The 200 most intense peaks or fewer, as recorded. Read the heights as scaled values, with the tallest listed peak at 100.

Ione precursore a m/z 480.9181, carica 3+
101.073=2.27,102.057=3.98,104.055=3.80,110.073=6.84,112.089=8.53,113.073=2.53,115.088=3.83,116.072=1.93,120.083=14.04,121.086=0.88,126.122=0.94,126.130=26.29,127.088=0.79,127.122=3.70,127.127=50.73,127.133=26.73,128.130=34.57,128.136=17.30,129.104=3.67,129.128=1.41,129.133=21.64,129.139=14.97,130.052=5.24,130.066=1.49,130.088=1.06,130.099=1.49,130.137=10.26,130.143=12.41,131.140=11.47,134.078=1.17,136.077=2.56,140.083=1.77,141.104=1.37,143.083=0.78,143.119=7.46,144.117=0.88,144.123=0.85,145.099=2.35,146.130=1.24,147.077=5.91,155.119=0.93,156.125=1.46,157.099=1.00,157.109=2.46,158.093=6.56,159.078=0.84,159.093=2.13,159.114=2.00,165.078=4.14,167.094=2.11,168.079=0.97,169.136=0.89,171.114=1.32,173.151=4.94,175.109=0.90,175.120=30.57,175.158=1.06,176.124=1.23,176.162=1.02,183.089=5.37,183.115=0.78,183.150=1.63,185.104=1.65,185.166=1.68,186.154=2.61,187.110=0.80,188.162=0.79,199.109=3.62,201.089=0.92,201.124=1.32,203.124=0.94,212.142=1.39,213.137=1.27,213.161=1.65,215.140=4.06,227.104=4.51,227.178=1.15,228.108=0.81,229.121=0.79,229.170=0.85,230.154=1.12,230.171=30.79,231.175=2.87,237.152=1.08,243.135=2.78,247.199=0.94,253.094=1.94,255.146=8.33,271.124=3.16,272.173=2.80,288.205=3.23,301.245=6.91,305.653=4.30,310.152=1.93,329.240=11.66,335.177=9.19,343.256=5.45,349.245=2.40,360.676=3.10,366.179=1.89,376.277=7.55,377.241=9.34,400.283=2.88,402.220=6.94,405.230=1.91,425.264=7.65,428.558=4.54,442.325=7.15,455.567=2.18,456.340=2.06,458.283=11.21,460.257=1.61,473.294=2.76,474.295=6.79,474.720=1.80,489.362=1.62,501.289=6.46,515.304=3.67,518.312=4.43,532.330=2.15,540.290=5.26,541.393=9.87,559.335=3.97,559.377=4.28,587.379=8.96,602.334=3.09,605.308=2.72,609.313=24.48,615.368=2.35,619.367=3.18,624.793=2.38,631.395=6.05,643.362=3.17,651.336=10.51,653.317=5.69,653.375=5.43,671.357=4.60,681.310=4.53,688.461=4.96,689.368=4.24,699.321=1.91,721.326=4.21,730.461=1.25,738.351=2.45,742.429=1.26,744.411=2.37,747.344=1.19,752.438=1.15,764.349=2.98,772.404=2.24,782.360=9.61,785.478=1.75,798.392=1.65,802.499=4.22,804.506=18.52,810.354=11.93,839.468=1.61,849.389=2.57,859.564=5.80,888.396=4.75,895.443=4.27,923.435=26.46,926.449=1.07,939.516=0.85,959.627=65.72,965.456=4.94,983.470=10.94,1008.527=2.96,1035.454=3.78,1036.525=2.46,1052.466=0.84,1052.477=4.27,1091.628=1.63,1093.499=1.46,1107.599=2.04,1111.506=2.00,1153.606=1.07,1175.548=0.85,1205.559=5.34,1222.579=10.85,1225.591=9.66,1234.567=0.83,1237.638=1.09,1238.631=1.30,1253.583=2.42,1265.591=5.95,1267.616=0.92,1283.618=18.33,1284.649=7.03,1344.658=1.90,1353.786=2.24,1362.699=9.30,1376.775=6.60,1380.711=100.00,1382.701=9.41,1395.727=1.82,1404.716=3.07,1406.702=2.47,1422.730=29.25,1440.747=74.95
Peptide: [TMT6plex]-VEGQELLVMR + a calcium ion in place of two protons (+37.947 Da) (site open) - 90%
Protein: Co-chaperonin GroES (groES, Q0KDR8) | Precursor neutral mass: 1439.732 Da
Assignments: 101.073 is Q immonium, 102.057 is E immonium, 104.055 is M immonium, 112.089 is R-NH3 immonium, 126.122 is reporter, 126.130 is reporter, 127.122 is reporter, 127.127 is reporter, 127.133 is reporter, 128.130 is reporter, 128.136 is reporter, 129.128 is reporter, 129.133 is reporter, 129.139 is reporter, 130.137 is reporter, 130.143 is reporter, 131.140 is reporter, 157.109 is y1-H2O, 158.093 is y1-NH3, 175.120 is y1, 176.124 is y1 iso1, 230.171 is whole tag, 231.175 is whole tag iso1, 301.245 is a1, 329.240 is b1, 405.230 is y3, 458.283 is b2, 501.289 is y4-NH3, 515.304 is b3, 518.312 is y4, 615.368 is a4, 631.395 is y5, 643.362 is b4, 782.360 is a5, 798.392 is y6, 810.354 is b5, 895.443 is a6, 923.435 is b6, 926.449 is y7, 965.456 is y8-H2O, 983.470 is y8, 1008.527 is a7, 1036.525 is b7, 1440.747 is precursor

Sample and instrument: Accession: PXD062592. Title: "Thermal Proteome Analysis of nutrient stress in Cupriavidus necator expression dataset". Material from Cupriavidus necator H16 was analysed. The sample: strain: H16; material: cells. The sample was digested using trypsin. Analysis was carried out on Q Exactive. The peak lists were processed by MaxQuant, which moves fragments of known charge to their 1+ m/z.